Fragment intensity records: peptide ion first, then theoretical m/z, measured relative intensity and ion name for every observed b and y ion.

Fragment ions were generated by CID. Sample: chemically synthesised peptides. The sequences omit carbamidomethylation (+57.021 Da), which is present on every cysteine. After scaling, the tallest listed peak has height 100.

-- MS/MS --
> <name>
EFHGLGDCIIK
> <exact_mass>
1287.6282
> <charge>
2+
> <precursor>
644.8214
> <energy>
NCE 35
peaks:
260.197 / 3 "y2"
414.177 / 14 "b3"
471.199 / 3 "b4"
506.766 / 100 "y9++"
533.312 / 17 "y4"
580.300 / 10 "y10++"
584.283 / 10 "b5"
705.360 / 31 "y6"
756.331 / 7 "b7"
818.444 / 10 "y7"
875.466 / 52 "y8"
1012.524 / 7 "y9"
1029.446 / 3 "b9"
1142.530 / 7 "b10"

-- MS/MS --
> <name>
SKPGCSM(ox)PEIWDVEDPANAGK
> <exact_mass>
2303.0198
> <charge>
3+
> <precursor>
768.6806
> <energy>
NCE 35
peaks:
216.134 / 2 "b2"
275.171 / 4 "y3"
279.156 / 1 "y6++"
389.214 / 4 "y4"
401.190 / 3 "y8++"
450.725 / 3 "y9++"
460.251 / 8 "y5"
495.705 / 3 "b9++"
508.238 / 2 "y10++"
530.239 / 4 "b5"
552.247 / 10 "b10++"
557.304 / 61 "y6"
601.278 / 27 "y11++"
617.271 / 3 "b6"
645.286 / 27 "b11++"
657.820 / 4 "y12++"
672.331 / 53 "y7"
702.800 / 65 "b12++"
722.341 / 2 "y13++"
752.334 / 42 "b13++"
801.374 / 100 "y8"
816.855 / 30 "b14++"
844.385 / 3 "y15++"
861.359 / 5 "b8"
874.369 / 56 "b15++"
887.901 / 24 "y16++"
900.442 / 43 "y9"
958.414 / 6 "b17++"
990.402 / 25 "b9"
996.427 / 2 "y18++"
1015.469 / 76 "y10"
1044.954 / 65 "y19++"
1050.954 / 17 "b19++"
1079.464 / 8 "b20++"
1103.486 / 31 "b10"
1201.548 / 32 "y11"
1289.565 / 10 "b11"
1314.632 / 6 "y12"
1404.592 / 3 "b12"

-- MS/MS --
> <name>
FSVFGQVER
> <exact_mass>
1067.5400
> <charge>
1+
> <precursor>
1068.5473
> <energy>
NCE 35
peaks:
304.162 / 9 "y2"
334.176 / 24 "b3"
403.230 / 19 "y3"
481.245 / 17 "b4"
531.289 / 31 "y4"
538.266 / 28 "b5"
588.310 / 83 "y5"
666.325 / 48 "b6"
735.378 / 100 "y6"
765.393 / 52 "b7"
834.447 / 97 "y7"
894.436 / 28 "b8"
921.479 / 47 "y8"